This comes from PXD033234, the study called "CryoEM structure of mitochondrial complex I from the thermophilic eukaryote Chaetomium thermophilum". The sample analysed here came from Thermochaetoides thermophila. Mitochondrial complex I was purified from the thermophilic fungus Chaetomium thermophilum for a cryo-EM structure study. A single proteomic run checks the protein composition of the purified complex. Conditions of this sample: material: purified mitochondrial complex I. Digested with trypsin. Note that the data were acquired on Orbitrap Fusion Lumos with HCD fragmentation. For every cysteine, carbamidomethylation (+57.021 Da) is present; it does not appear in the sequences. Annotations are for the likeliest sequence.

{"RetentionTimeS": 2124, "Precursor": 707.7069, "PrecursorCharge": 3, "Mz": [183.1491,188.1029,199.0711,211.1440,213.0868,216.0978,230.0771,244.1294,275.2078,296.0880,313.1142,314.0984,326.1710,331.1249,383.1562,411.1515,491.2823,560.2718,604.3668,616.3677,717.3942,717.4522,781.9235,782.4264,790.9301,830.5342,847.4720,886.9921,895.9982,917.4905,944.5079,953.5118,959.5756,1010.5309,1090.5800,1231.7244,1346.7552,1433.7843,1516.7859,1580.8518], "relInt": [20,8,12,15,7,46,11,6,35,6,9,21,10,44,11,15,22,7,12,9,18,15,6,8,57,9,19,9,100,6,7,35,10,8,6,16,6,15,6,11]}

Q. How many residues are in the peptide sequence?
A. Its length is 19 residues.

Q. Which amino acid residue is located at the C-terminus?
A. K, that is, lysine.

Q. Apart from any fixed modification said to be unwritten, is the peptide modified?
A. No, nothing to report.

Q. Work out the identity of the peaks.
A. 275.2078 = y(2) | 491.2823 = y(4) | 604.3668 = y(5) | 717.4522 = y(6) | 830.5342 = y(7) | 959.5756 = y(8) | 1231.7244 = y(11) | 616.3677 = y(11)^2 | 1346.7552 = y(12) | 1433.7843 = y(13) | 717.3942 = y(13)^2 | 1580.8518 = y(14) | 790.9301 = y(14)^2 | 847.4720 = y(15)^2 | 895.9982 = y(16)^2 | 953.5118 = y(17)^2 | 1010.5309 = y(18)^2 | 216.0978 = b(2) | 331.1249 = b(3) | 781.9235 = y(14)-18^2 | 886.9921 = y(16)-18^2 | 944.5079 = y(17)-18^2 | 199.0711 = b(2)-17 | 313.1142 = b(3)-18 | 314.0984 = b(3)-17 | 411.1515 = b(4)-17 | 188.1029 = a(2) | 183.1491 = int. PI-28 | 211.1440 = int. PI | 213.0868 = int. DP | 230.0771 = int. ND | 244.1294 = int. DK | 326.1710 = int. DPI | 560.2718 = int. PIFSD | 782.4264 = y(14)-18^2 iso1

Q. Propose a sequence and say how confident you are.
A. TNDPIFSDGSKEILITDKK
Match confidence: 0.99

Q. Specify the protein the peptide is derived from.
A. Putative lipid-binding protein (CTHT_0056130, G0SC68, Chaetomium thermophilum), residues 627 to 645.

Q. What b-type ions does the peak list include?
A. b2 and b3.

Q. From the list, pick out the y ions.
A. y2, y4, y5, y6, y7, y8, y11, y12, y13, y14, y15, y16, y17 and y18.

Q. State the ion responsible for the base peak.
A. The ion y(16)^2 accounts for m/z 895.9982: the last 16 residues (PIFSDGSKEILITDKK), charge 2+.